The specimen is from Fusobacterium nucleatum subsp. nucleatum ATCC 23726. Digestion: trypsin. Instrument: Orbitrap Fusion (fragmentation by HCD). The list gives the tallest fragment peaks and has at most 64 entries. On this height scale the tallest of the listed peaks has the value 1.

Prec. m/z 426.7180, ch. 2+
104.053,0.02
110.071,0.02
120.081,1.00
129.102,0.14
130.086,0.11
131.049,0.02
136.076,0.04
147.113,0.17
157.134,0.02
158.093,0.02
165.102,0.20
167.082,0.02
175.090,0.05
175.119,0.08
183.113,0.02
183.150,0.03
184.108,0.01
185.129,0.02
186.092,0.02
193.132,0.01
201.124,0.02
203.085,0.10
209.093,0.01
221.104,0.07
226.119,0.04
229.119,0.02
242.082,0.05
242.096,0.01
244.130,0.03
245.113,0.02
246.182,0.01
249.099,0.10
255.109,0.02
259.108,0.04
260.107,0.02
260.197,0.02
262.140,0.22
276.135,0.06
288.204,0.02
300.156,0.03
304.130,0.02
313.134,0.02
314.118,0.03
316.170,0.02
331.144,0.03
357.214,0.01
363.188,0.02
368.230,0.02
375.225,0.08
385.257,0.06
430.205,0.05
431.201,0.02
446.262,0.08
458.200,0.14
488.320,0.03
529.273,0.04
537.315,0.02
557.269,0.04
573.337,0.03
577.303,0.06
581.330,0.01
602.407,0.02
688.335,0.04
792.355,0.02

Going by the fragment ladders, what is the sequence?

The 2+ precursor at m/z 426.7180 corresponds to a neutral mass of 851.421 Da.

y series, read from the C-terminus, beginning at water plus a proton (19.018):
y1 147.113: +128.095 = K
y2 262.140: +115.027 = D
y3 375.225: +113.085 = L/I
y4 446.262: +71.037 = A
y5 577.303: +131.041 = M
Interval from the last y ion to the full peptide (MH+): 275.13 = maybe F + Q, or K + M(+15.99); order not shown

These steps get as far as <gap 275.13>MALDK, leaving the gaps open. L = Leu or Ile.

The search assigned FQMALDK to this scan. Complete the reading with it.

FQ accounts for the 275.13 gap (calc. 275.127).
Peptide mass: 851.421 Da (calculated).

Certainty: 99%
Assignments:
* 147.113 = y1
* 262.140 = y2
* 375.225 = y3
* 446.262 = y4
* 577.303 = y5
* 276.135 = b2
* 129.102 = y1-H2O
* 130.086 = y1-NH3
* 244.130 = y2-H2O
* 245.113 = y2-NH3
* 357.214 = y3-H2O
* 688.335 = y6-NH3
* 259.108 = b2-NH3
* 157.134 = int AL-CO
* 175.090 = int MA-CO
* 185.129 = int AL
* 201.124 = int LD-CO
* 203.085 = int MA
* 229.119 = int LD
* 260.107 = int QM
* 300.156 = int ALD
* 316.170 = int MAL
* 331.144 = int QMA
* 104.053 = M immonium
* 120.081 = F immonium